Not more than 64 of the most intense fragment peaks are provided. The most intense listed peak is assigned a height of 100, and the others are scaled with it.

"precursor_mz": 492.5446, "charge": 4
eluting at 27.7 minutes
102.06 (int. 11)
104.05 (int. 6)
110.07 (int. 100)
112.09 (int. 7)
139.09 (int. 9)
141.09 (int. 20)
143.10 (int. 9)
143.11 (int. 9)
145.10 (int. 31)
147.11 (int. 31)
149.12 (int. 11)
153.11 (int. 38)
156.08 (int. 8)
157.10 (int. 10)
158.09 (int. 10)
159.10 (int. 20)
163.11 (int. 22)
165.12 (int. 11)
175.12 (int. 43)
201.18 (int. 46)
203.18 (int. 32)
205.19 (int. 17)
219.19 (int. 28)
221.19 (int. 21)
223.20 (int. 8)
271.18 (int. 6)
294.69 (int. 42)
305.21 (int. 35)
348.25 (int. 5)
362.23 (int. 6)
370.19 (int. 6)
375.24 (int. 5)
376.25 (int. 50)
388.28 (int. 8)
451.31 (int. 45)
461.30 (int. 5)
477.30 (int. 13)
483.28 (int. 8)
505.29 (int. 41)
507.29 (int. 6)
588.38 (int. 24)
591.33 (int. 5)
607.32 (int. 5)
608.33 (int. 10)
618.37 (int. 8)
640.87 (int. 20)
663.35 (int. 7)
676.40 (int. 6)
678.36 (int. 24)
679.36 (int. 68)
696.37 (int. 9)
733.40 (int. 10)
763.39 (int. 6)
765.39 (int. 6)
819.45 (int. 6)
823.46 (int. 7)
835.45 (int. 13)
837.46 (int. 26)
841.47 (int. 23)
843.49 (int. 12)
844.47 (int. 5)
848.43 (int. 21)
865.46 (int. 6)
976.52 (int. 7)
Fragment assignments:
m/z 451.31: y1
m/z 588.38: y2
m/z 294.69: y2 2+
m/z 376.25: b1
m/z 505.29: b2
m/z 618.37: b3
m/z 733.40: b4
m/z 848.43: b5
m/z 640.87: b6 2+
m/z 348.25: a1
m/z 477.30: a2
m/z 663.35: internal-N(+0.98)DK(+304.21)
m/z 102.06: imm(E)
m/z 110.07: imm(H)
m/z 305.21: intact tag
Peptide matches:
* (+304.21)-AELN(+0.98)DK(+304.21)VHK(+304.21), very strong
Modifications: an iTRAQ 8-plex tag on the N-terminus, deamidation on N4, an iTRAQ 8-plex tag on K6 and an iTRAQ 8-plex tag on K9
Molecular formula: C66[13C]21H147N22[15N]3O25
Precursor error: -6.2 ppm
Backbone bonds with an ion: 8 of 8
Observed mass: 1966.149 Da

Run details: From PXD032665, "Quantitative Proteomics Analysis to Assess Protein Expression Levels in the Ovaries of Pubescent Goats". The sample derives from Capra hircus. Recorded for this sample: strain: Anhui white goat; material: ovary; itraq mix: prepubertal and pubertal ovaries. Protease: trypsin. MS used: Q Exactive HF.